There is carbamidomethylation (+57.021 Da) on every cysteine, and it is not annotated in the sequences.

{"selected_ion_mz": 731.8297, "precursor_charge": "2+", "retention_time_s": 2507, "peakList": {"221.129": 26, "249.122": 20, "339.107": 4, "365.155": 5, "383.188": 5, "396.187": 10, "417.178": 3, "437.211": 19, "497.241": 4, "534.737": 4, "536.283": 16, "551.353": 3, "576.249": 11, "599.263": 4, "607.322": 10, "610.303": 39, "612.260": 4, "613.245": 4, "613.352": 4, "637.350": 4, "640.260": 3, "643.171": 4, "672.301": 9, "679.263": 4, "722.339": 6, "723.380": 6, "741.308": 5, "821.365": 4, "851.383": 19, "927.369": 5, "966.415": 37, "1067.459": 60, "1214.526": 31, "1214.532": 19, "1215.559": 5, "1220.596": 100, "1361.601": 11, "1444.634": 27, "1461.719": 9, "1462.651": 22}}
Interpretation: TFFTDEDAVFDR
Reliability: secure, 99%
Chemical formula: C66H91N15O23
Precursor error: +2.5 ppm
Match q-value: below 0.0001
Source protein: 3-isopropylmalate dehydratase large subunit (leuC, B8GY66)
Residues: 267-278
Species: Caulobacter vibrioides
Neutral mass: 1461.645 Da
Residues the ladder does not order: F10-R12
Annotation: {"y3": 437.211, "y4": 536.283, "y5": 607.322, "y6": 722.339, "y7": 851.383, "y8": 966.415, "y9": 1067.459, "y10": 1214.532, "y11": 1361.601, "b2": 249.122, "b3": 396.187, "b4": 497.241, "b5": 612.260, "b6": 741.308, "b8": 927.369, "y10-NH3 2+": 599.263, "y11-H2O 2+": 672.301, "a2": 221.129, "precursor": 1462.651}

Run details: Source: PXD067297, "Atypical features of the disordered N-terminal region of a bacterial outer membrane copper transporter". Biological source: Caulobacter vibrioides NA1000. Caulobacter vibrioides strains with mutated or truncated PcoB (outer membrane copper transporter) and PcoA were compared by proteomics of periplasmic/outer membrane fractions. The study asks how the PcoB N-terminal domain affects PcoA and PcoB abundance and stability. Digestion: trypsin. Data were collected on timsTOF Pro.